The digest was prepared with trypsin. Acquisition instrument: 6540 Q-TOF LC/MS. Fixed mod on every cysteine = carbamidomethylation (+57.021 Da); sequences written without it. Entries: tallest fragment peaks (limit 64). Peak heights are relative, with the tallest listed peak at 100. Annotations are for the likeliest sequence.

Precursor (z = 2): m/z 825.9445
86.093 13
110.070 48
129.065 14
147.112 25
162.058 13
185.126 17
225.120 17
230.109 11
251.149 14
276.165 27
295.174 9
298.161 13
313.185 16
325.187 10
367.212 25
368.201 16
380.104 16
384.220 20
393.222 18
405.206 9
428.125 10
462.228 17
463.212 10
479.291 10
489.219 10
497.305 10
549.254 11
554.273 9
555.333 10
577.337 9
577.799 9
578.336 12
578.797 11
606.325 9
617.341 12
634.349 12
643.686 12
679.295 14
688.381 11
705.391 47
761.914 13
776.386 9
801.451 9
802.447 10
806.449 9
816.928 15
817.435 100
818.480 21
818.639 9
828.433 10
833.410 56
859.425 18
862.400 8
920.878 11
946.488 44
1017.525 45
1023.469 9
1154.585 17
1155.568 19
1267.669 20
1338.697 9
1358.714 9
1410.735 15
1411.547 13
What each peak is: 276.17 = y2 +TR, 405.21 = y3 +E, 462.23 = y4 +G, 549.25 = y5 +S, 776.39 = y7 +NI, 833.41 = y8 +G, 946.49 = y9 +L, 1017.53 = y10 +A, 1154.59 = y11 +H, 577.80 = y11++, 1267.67 = y12 +L, 1338.70 = y13 +A, 761.91 = y15++ +LA, 313.19 = b3 +QLA, 384.22 = b4 +A, 497.31 = b5 +L, 705.39 = b7 +HA, 818.48 = b8 +L, 225.12 = b2-NH3, 295.17 = b3-H2O, 479.29 = b5-H2O, 617.34 = b6-NH3, 688.38 = b7-NH3, 801.45 = b8-NH3, 817.44 = precursor-NH3++, 185.13 = internal LA, 251.15 = internal LH, 393.22 = internal AALH, 110.07 = H immonium
Candidate peptides:
* QLAALHALGNISGETR	99%
Formula: C70H119N23O23
Theoretical neutral mass: 1649.8849 Da
Precursor error: -6.3 ppm
Bond coverage: 12 of 15
Precursor neutral mass: 1649.874 Da